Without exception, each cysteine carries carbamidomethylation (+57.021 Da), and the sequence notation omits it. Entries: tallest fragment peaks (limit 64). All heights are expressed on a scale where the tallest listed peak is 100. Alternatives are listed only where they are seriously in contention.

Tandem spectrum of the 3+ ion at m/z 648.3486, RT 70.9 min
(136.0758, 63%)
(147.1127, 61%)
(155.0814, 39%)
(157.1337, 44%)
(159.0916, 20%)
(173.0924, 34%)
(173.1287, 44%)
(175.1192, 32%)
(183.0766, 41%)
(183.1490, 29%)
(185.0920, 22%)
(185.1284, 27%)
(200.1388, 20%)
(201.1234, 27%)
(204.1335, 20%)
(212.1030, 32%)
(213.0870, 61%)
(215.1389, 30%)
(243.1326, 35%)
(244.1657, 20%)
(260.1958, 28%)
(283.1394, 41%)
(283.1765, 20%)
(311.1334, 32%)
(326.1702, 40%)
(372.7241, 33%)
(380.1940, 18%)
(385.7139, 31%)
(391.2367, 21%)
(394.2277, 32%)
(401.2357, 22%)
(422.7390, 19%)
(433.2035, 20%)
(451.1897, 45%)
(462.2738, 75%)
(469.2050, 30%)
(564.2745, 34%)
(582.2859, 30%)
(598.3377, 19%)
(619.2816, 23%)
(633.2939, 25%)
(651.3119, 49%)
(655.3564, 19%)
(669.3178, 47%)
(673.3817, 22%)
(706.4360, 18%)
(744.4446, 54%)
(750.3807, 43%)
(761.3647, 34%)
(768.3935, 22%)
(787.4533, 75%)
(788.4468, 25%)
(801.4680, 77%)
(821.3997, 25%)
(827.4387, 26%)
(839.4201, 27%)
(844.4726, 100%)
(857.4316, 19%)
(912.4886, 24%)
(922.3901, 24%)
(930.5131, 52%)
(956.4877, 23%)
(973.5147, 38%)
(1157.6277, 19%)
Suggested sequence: EAGAGTLSVAIEGPGK[+43.0058]AMIK (possible, 40%)
Ion assignments:
147.1127 → y1
173.0924 → a2
183.0766 → b2-H2O
212.1030 → internal GPG
260.1958 → y2
311.1334 → b4-H2O
385.7139 → y7-NH3²⁺
391.2367 → y3
394.2277 → y7²⁺
401.2357 → internal TLSV
422.7390 → y8²⁺
462.2738 → y4
469.2050 → b6-H2O
582.2859 → b7-H2O
669.3178 → b8-H2O
768.3935 → b9-H2O
787.4533 → y7
827.4387 → y8-NH3
839.4201 → b10-H2O
844.4726 → y8
857.4316 → b10
956.4877 → y9-NH3
973.5147 → y9
1157.6277 → y11

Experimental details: The sample comes from Dreissena polymorpha. The study looks for immune proteins of the zebra mussel Dreissena polymorpha by exposing pooled hemolymph ex vivo for 4 h to the protozoan Cryptosporidium parvum or to RNA poly I:C (a virus mimic), against unexposed controls. Hemocytes and plasma were analysed separately by label-free shotgun proteomics, with five replicates per condition and compartment. Digest: trypsin. Instrument of acquisition: Q Exactive HF.